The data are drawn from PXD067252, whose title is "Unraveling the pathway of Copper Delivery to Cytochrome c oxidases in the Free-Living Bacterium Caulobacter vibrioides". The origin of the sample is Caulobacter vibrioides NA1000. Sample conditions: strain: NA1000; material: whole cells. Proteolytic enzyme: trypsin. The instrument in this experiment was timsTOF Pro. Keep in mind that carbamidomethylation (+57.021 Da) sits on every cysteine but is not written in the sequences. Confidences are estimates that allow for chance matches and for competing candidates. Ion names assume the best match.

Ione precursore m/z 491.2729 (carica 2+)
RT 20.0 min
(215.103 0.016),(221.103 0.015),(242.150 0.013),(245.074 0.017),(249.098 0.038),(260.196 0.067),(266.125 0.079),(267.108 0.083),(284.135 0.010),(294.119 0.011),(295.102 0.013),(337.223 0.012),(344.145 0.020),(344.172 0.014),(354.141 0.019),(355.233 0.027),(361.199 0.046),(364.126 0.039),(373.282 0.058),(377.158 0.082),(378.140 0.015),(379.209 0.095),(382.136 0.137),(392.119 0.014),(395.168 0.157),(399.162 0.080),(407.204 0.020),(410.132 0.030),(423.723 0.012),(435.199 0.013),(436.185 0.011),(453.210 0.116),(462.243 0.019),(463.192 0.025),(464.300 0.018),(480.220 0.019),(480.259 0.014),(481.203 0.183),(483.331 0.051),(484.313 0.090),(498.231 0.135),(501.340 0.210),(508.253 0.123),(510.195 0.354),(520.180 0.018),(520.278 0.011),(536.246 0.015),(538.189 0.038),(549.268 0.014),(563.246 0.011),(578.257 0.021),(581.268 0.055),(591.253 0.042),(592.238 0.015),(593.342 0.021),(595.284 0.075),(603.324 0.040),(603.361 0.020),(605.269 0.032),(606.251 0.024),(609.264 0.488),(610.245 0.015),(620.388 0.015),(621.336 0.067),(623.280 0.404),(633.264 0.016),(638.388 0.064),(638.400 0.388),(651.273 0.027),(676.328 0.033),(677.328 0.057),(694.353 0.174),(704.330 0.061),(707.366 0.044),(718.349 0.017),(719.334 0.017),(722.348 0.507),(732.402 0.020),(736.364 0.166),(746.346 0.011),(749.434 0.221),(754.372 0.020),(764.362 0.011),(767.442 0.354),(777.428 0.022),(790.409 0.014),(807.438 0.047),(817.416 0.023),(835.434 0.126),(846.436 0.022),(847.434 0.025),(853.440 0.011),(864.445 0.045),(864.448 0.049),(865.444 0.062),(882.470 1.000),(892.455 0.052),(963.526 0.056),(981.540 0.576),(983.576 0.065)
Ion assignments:
260.196: y2+ +IK
373.282: y3+ +L
501.340: y4+ +Q
638.400: y5+ +H
767.442: y6+ +E
882.470: y7+ +D
215.103: b2+ +VD
344.145: b3+ +E
481.203: b4+ +H
609.264: b5+ +Q
722.348: b6+ +L
835.434: b7+ +I
483.331: y4-H2O+
484.313: y4-NH3+
749.434: y6-H2O+
865.444: y7-NH3+
463.192: b4-H2O+
591.253: b5-H2O+
592.238: b5-NH3+
817.416: b7-H2O+
453.210: a4+
581.268: a5+
694.353: a6+
807.438: a7+
981.540: precursor+
242.150: internal QL
249.098: internal EH-H2O
266.125: internal HQ
267.108: internal EH
355.233: internal QLI
364.126: internal DEH-H2O
377.158: internal EHQ-H2O
379.209: internal HQL
382.136: internal DEH
395.168: internal EHQ
508.253: internal EHQL
510.195: internal DEHQ
Likeliest peptide: VDEHQLIK, probability 99%
Modifications: none
Molecular formula: C43H72N12O14
Calculated mass: 980.5291 Da
Matched intensity: 73%
Bonds covered: 7 of 7
Protein: Large ribosomal subunit protein bL25 (rplY, B8GZU9)
Protein's organism: Caulobacter vibrioides
Observed mass: 980.531 Da
Order taken from the database: none